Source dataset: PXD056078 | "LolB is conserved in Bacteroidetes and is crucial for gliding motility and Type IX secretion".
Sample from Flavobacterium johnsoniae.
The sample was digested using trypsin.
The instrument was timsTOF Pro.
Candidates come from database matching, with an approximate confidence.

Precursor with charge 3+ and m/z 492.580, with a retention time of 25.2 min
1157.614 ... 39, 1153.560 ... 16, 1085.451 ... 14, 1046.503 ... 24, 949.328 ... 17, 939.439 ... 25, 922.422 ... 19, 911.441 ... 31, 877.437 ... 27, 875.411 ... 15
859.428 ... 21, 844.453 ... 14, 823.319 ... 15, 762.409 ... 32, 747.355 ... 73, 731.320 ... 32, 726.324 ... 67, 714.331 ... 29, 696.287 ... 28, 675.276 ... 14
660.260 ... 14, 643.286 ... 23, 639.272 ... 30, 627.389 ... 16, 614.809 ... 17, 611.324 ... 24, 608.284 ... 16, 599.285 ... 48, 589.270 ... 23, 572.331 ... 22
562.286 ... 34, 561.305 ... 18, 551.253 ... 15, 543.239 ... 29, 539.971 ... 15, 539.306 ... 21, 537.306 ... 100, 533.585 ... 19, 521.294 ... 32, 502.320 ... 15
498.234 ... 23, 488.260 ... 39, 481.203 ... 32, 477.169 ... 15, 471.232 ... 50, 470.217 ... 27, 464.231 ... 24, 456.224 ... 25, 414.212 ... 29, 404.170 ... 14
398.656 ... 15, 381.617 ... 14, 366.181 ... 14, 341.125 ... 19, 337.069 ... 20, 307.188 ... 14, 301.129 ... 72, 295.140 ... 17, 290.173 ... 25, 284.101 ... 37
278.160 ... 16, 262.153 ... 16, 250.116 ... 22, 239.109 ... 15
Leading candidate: YHLGQDGS[-18.0106]VYLNK - 0.70; else YHLGQD[-18.0106]GSVYLNK - 0.15
Same sequence; the site is what is uncertain.
Observed mass: 1474.718 Da
Fragment matches (top candidate): y4 = 537.306 | b2 = 301.129 | b4 = 471.232 | b5 = 599.285 | y7 = 762.409 | b10-NH3(2+) = 543.239 | b6 = 714.331 | b3 = 414.212 | y8 = 877.437 | b9(2+) = 470.217 | b9 = 939.439 | y8-H2O = 859.428 | b11(2+) = 608.284 | b8-NH3 = 823.319 | b10-NH3 = 1085.451